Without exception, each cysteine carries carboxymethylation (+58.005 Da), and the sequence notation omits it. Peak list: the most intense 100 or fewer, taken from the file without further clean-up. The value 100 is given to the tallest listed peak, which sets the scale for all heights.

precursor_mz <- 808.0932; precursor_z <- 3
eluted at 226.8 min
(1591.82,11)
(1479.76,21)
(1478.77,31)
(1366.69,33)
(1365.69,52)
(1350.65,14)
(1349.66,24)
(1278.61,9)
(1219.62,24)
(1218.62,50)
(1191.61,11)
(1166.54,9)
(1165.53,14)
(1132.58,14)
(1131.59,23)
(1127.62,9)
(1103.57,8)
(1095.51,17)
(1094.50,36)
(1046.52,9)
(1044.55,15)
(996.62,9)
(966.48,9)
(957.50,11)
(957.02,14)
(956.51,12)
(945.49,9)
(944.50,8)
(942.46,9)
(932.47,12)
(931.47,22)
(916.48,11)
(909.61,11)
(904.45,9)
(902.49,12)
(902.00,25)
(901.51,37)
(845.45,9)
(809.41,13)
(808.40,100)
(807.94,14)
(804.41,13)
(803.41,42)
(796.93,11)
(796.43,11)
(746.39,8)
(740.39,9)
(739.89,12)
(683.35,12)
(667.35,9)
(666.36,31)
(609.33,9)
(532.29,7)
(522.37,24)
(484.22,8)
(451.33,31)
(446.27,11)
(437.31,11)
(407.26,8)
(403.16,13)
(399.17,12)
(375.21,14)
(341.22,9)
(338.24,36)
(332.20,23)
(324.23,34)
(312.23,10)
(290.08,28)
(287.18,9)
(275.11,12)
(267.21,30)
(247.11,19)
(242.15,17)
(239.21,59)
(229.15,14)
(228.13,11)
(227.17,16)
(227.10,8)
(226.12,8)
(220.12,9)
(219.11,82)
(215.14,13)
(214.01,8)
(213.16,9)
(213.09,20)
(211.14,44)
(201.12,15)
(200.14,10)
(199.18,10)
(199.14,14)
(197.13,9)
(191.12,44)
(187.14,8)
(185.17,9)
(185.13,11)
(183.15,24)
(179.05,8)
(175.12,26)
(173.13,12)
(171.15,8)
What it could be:
  FALCQPLLLFSSLQHGYSLAR | 0.99
Modified residues: only the fixed ones; Chemical formula: C112H172N28O30S; Precursor error: +2.6 ppm; Explained intensity: 43%; Cleavages seen: 15 of 20; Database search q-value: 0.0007; From protein: TBC1 domain family member 24 (TBC1D24, F7G5C2); Protein positions: 361-381; Observed mass: 2421.258 Da; Order not shown by the fragments: F1-A2, C4-Q5, P6-L7, S18-A20
Fragment ions: 175.12 y1 | 446.27 y4 | 609.33 y5 | 666.36 y6 | 803.41 y7 | 931.47 y8 | 1044.55 y9 | 1131.59 y10 | 1218.62 y11 | 1365.69 y12 | 683.35 y12^2+ | 1478.77 y13 | 739.89 y13^2+ | 1591.82 y14 | 796.43 y14^2+ | 901.51 y16^2+ | 219.11 b2 | 332.20 b3 | 944.50 b8 | 956.51 y17-H2O^2+ | 191.12 a2 | 324.23 PLL internal | 403.16 LCQ internal | 437.31 PLLL internal | 220.12 b2 iso1 | 740.39 y13^2+ iso1 | 796.93 y14^2+ iso1 | 804.41 y7 iso1 | 902.00 y16^2+ iso1 | 932.47 y8 iso1 | 945.49 b8 iso1 | 957.02 y17-H2O^2+ iso1 | 1219.62 y11 iso1 | 1366.69 y12 iso1

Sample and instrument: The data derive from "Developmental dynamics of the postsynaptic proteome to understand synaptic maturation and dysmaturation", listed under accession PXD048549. The study covers Callithrix jacchus and Mus musculus. Sample details: health: normal; time: adult; extract: postsynaptic density fraction. The sample was digested using trypsin. Spectra were recorded on Q Exactive HF-X using HCD fragmentation.